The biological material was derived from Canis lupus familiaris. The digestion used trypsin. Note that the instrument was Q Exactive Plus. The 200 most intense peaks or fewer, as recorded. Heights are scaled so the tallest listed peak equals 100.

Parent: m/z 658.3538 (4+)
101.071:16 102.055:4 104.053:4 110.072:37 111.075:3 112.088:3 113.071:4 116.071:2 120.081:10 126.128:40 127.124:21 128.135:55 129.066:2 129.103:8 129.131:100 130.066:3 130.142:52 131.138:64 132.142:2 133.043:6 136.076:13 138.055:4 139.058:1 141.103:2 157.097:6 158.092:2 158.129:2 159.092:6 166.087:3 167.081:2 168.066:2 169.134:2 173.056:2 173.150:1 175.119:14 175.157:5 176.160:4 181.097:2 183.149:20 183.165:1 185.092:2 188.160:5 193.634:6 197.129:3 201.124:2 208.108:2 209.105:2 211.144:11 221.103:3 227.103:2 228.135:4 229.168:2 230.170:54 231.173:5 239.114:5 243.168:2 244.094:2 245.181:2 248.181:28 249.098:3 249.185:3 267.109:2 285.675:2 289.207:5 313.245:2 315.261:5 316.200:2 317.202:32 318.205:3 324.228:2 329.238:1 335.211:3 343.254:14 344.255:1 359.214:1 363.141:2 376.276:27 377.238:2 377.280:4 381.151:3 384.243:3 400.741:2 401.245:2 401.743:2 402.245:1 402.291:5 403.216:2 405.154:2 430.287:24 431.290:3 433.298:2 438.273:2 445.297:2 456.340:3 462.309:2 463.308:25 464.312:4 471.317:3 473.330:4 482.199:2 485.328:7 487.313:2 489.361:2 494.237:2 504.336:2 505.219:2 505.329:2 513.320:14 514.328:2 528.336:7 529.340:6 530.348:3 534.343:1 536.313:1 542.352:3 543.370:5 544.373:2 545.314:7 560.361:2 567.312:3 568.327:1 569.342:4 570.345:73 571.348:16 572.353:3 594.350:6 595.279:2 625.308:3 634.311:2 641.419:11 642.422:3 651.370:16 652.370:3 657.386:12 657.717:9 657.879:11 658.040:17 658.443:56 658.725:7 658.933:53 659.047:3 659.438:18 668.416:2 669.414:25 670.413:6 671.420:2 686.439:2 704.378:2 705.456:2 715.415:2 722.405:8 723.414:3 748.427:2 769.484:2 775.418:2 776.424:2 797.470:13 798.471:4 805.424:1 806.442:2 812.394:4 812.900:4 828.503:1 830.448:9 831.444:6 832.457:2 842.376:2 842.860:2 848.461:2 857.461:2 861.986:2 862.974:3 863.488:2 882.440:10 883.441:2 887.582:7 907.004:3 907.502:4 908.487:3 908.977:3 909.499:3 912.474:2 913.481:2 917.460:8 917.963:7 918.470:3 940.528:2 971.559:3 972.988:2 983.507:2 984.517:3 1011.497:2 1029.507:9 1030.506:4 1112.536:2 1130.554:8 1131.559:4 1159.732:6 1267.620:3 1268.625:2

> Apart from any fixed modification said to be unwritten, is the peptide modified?
Yes, it is modified: a TMT 6/10/11-plex tag on the N-terminus, carbamidomethylation on C15 and a TMT 6/10/11-plex tag on K20.

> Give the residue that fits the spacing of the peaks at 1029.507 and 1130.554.
The distance between the peaks is 101.047, which fits the residue mass of threonine (T), 101.048.

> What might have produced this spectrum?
{"[TMT6plex]-SPVGVQPILNEHTFC[Carbamidomethyl]AGMSK[TMT6plex]": 0.99}

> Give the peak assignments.
  129.13 tag reporter
  570.35 b4+
  131.14 tag reporter
  128.14 tag reporter
  230.17 cleaved tag
  130.14 tag reporter
  126.13 tag reporter
  110.07 imm H
  317.20 b1+
  376.28 y1+
  463.31 y2+
  669.41 b5+
  127.12 tag reporter
  183.15 internal-PI-CO
  651.37 y4+
  101.07 imm Q
  571.35 b4+ M+1
  513.32 b3+
  797.47 b6+
  641.42 a5+
  211.14 internal-PI
  120.08 imm F
  882.44 y6+
  1029.51 y7+
  917.46 y14++
  722.41 y5+
  1130.55 y8+
  129.10 internal-VG-CO
  485.33 a3+
  917.96 y14++ M+1
  133.04 imm C(cam)
  670.41 b5+ M+1
  594.35 y3+
  157.10 internal-VG
  289.21 a1+
  231.17 cleaved tag M+1
  239.11 internal-HT
  798.47 b6+ M+1
  812.39 y12++
  228.14 internal-VQ
  102.06 imm E
  104.05 imm M
  377.28 y1+ M+1
  1131.56 y8+ M+1
  1030.51 y7+ M+1
  464.31 y2+ M+1
  812.90 y12++ M+1
  381.15 internal-NEH
  221.10 internal-HT-H2O
  567.31 internal-PILNE
  918.47 y14++ M+2
  318.21 b1+ M+1
  111.08 imm H M+1
  723.41 y5+ M+1
  572.35 b4+ M+2
  1267.62 y9+
  625.31 y9-H2O++
  642.42 a5+ M+1
  542.35 a4+
  249.10 internal-EH-H2O
  197.13 internal-PV
  652.37 y4+ M+1
  438.27 internal-VQPI
  494.24 internal-LNEH
  514.33 b3+ M+1
  883.44 y6+ M+1
  244.09 internal-NE
  324.23 internal-PIL
  267.11 internal-EH
  132.14 tag reporter M+1
  704.38 internal-PILNEH
  634.31 y9++
  169.13 internal-PV-CO
  482.20 internal-NEHT
  129.07 internal-AG
  445.30 y2-H2O+
  363.14 internal-NEH-H2O
  1011.50 y7-H2O+
  1112.54 y8-H2O+
  1268.63 y9+ M+1
  671.42 b5+ M+2
  972.99 y15-NH3++

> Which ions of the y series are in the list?
y1, y2, y3, y4, y5, y6, y7, y8, y9, y12 and y14.